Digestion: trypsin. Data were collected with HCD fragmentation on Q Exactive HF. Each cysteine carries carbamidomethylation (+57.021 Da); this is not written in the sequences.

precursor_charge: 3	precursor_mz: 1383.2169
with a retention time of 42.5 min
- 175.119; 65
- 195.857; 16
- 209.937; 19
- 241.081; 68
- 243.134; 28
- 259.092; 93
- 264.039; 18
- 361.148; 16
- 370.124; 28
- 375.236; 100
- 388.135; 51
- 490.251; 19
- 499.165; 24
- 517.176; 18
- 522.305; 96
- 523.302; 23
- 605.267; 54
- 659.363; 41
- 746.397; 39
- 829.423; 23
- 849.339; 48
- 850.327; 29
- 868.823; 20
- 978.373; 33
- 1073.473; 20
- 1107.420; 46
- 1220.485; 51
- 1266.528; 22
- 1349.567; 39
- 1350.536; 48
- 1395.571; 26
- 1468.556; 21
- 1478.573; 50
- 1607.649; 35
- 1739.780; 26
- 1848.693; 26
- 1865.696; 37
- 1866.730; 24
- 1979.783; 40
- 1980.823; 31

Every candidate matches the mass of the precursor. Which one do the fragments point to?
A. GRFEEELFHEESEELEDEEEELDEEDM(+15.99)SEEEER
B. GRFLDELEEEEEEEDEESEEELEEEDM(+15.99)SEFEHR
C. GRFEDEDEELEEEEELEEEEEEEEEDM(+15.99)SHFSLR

C; GRFEDEDEELEEEEELEEEEEEEEEDM(+15.99)SHFSLR. The b and y ion matches total 1 for A, 1 for B and 16 for C.

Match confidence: 99%
Annotation:
y3 375.236
y4 522.305
internal-EE 259.092
internal-EE-H2O 241.081
y1 175.119
b5 605.267
b10 1220.485
internal-EEE 388.135
b12 1478.573
b7 849.339
b9 1107.420
y5 659.363
b11 1349.567
y6 746.397
b15 1865.696
b13 1607.649
b8 978.373
internal-EL 243.134
internal-EEE-H2O 370.124
b15-NH3 1848.693
y11 1395.571
y10 1266.528
internal-EEEE 517.176